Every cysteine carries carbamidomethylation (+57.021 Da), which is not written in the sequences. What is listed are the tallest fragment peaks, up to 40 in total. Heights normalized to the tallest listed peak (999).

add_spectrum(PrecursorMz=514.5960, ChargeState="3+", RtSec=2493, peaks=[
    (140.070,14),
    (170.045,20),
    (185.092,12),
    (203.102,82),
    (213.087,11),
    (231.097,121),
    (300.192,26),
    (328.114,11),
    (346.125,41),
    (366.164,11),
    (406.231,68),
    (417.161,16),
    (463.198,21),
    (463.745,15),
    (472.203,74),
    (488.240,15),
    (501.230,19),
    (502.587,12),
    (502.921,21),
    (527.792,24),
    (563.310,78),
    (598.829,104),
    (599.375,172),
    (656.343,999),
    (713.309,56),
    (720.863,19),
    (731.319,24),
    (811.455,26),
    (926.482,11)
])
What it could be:
1. TEDAAKDPDPELLK [99%]
PTMs: none; Precursor mass error: +2.7 ppm; Share of listed intensity explained: 95%; Bond coverage: 8 of 13; Protein: Pro-epidermal growth factor (Egf, P01132); Taxon: Mus musculus; Measured neutral mass: 1540.766 Da; Order not fixed by the main ion series: P8-D9, P10-K14
Explained peaks: {"y12++": 656.34, "y5": 599.38, "b2": 231.10, "y11++": 598.83, "a2": 203.10, "y10++": 563.31, "b9++": 472.20, "y7++": 406.23, "b7-H2O": 713.31, "b3": 346.13, "y5++": 300.19, "y7": 811.46, "y9++": 527.79, "b7": 731.32, "b9-H2O++": 463.20, "y13++": 720.86, "b4": 417.16, "y8++": 463.75, "b2-H2O": 213.09, "b7++": 366.16, "y8": 926.48, "b3-H2O": 328.11}

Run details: The material is from Mus musculus. Experimental condition: genotype: humanized sickle cell disease (Townes); material: urinary exosomes. For digestion, trypsin was used. Measured on LTQ Orbitrap (CID).